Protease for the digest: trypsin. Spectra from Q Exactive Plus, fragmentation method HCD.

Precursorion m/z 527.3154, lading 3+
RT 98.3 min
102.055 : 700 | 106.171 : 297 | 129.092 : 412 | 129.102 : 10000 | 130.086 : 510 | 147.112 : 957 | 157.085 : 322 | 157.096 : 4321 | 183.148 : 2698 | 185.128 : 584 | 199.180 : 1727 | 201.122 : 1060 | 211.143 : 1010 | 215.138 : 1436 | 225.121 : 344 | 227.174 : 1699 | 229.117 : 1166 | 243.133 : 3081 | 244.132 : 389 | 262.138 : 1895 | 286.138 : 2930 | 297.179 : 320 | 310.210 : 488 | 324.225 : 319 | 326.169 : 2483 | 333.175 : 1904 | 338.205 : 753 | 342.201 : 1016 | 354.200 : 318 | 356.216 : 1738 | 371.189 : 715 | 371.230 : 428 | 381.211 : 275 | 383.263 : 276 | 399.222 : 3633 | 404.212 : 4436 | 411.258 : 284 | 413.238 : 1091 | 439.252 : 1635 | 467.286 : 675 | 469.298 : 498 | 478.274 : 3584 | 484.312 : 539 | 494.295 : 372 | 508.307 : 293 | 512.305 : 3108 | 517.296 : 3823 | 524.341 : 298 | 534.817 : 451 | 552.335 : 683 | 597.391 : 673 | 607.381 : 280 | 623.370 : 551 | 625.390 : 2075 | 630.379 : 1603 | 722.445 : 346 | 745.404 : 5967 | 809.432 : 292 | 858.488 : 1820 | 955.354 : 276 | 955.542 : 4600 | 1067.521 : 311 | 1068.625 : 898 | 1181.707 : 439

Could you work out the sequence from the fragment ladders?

Given a precursor m/z of 527.3154 and a charge of 3+, the neutral mass equals 1578.924 Da.

y-ion series, C-terminus onward, starting at 19.018 (water plus a proton):
y1 147.112: +128.094 = K
y2 262.138: +115.026 = D
y3 333.175: +71.037 = A
y4 404.212: +71.037 = A
y5 517.296: +113.084 = L/I
y6 630.379: +113.083 = L/I
y7 745.404: +115.025 = D
y8 858.488: +113.084 = L/I
y9 955.542: +97.054 = P
y10 1068.625: +113.083 = L/I
y11 1181.707: +113.082 = L/I
What is left from the last y ion to MH+: 398.22 = an open gap

b series, reading in from the N-terminus, initial value a proton (1.007):
b ion 157.096: +156.089 = possibly R, or G + V
b ion 286.138: +129.042 = E
b ion 399.222: +113.084 = L/I
b ion 512.305: +113.083 = L/I
b ion 625.390: +113.085 = L/I
b ion 722.445: +97.055 = P

Reading, N- to C-terminus: (156.089 Da)ELLLPLDLLAADK (unresolved stretches are given as masses). I and L are not distinguished.

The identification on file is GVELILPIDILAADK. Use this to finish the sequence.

GV weighs 156.090, for the gap of 156.089.
Peptide mass: 1578.923 Da (calculated).

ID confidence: almost certain, 99%
Fragment matches: 147.112 y1; 262.138 y2; 333.175 y3; 404.212 y4; 517.296 y5; 630.379 y6; 745.404 y7; 858.488 y8; 955.542 y9; 478.274 y9²⁺; 1068.625 y10; 534.817 y10²⁺; 1181.707 y11; 508.307 y14³⁺; 157.096 b2; 286.138 b3; 399.222 b4; 512.305 b5; 625.390 b6; 722.445 b7; 130.086 y1-NH3; 381.211 b4-H2O; 494.295 b5-H2O; 607.381 b6-H2O; 129.102 a2; 371.230 a4; 484.312 a5; 597.391 a6; 183.148 internal-LP-CO; 185.128 internal-LA; 199.180 internal-LI-CO; 201.122 internal-VE-CO; 211.143 internal-LP; 215.138 internal-EL-CO; 225.121 internal-EL-H2O; 227.174 internal-LI; 229.117 internal-VE; 243.133 internal-EL; 324.225 internal-ILP; 326.169 internal-PID; 338.205 internal-ELI-H2O; 342.201 internal-VEL; 356.216 internal-ELI; 371.189 internal-LAAD; 413.238 internal-DILA; 439.252 internal-LPID; 469.298 internal-ELIL; 552.335 internal-PIDIL; 623.370 internal-PIDILA; 102.055 immonium E